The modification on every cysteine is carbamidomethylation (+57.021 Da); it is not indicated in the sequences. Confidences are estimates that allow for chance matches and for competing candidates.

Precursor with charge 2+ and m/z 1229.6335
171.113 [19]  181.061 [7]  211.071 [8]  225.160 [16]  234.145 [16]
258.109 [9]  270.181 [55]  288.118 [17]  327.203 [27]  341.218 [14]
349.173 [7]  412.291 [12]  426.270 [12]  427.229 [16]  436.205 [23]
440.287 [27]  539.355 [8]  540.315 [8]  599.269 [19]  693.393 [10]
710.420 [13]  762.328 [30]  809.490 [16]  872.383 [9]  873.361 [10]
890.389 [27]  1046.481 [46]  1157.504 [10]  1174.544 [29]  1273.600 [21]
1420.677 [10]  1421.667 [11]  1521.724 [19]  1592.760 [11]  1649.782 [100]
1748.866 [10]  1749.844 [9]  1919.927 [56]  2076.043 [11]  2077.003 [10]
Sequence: VAVIGVGNVGATFVQGVQYYSDSK
How sure: near certain, 99%
Calculated monoisotopic mass: 2457.2540 Da
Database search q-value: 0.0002
From protein: Putative myo-inositol-1-phosphate synthase (NVIE_008100, A0A060HP99)
Position in protein: 8-31
Species: Nitrososphaera viennensis
Neutral mass: 2457.252 Da
Stretches of unproven order: V1-A2, I4-G5, G7-N8, G16-V17, S23-K24
Fragment ions:
ion	m/z
y2	234.145
y3	349.173
y4	436.205
y5	599.269
y6	762.328
y7	890.389
y9	1046.481
y10	1174.544
y11	1273.600
y12	1420.677
y13	1521.724
y14	1592.760
y15	1649.782
y16	1748.866
y18	1919.927
b2	171.113
b3	270.181
b5	440.287
b6	539.355
b8	710.420
b9	809.490
y7-H2O	872.383
y7-NH3	873.361
y10-NH3	1157.504
b8-NH3	693.393
a5	412.291
internal-IGVG	327.203
internal-AVIG	341.218

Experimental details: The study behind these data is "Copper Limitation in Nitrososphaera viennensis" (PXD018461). Organism of origin: Nitrososphaera viennensis EN76. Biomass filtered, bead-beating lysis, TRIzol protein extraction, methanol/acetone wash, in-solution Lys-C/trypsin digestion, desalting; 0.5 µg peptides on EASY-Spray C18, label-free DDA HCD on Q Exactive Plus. Recorded for this sample: strain: EN76; material: cells; treatment: copper limitation (TETA chelator); time: 13 days; extract: TRIzol protein extract. Proteolytic enzyme: trypsin. Measurements were performed with Q Exactive Plus as the instrument. Fragment peaks have been charge-reduced to 1+ wherever their charge could be determined.